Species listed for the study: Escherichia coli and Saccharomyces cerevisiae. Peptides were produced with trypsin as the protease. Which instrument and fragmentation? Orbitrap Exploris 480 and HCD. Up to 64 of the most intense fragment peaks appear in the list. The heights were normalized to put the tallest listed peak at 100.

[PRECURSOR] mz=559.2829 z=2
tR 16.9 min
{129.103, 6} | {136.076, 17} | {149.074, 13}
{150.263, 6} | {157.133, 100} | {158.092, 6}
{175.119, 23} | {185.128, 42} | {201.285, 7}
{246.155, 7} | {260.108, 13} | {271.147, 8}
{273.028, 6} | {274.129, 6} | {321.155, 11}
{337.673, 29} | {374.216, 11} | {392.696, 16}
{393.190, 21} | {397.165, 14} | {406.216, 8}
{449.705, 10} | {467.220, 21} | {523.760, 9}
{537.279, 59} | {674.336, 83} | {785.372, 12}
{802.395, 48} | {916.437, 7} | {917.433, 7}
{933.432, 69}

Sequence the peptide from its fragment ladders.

Precursor at m/z 559.2829 and 2+, hence neutral mass 1116.551 Da.

The y ions, taken from the C-terminus, build up from water plus a proton (19.018):
y1 175.119: +156.101 = R
y2 246.155: +71.036 = A
y3 374.216: +128.061 = Q
y4 537.279: +163.063 = Y
y5 674.336: +137.057 = H
y6 802.395: +128.059 = Q
y7 933.432: +131.037 = M
Between the last y ion and the whole peptide (MH+): 184.13 = possibly A + L/I (order not shown)

So far the sequence reads [gap 184.13]MQHYQAR, with masses in place of the unread parts.

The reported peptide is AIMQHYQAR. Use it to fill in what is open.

The gap of 184.13 is AI, calculated 184.121.
Total: 1116.550 Da calculated, 1116.551 Da from the precursor.

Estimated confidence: very high
Matched peaks:
* 157.133 = a2
* 674.336 = y5
* 933.432 = y7
* 537.279 = y4
* 802.395 = y6
* 185.128 = b2
* 337.673 = y5 2+
* 175.119 = y1
* 467.220 = y7 2+
* 393.190 = y6-NH3 2+
* 136.076 = Imm-Y
* 397.165 = internal MQH
* 260.108 = internal MQ
* 785.372 = y6-NH3
* 374.216 = y3
* 523.760 = y8 2+
* 246.155 = y2
* 158.092 = y1-NH3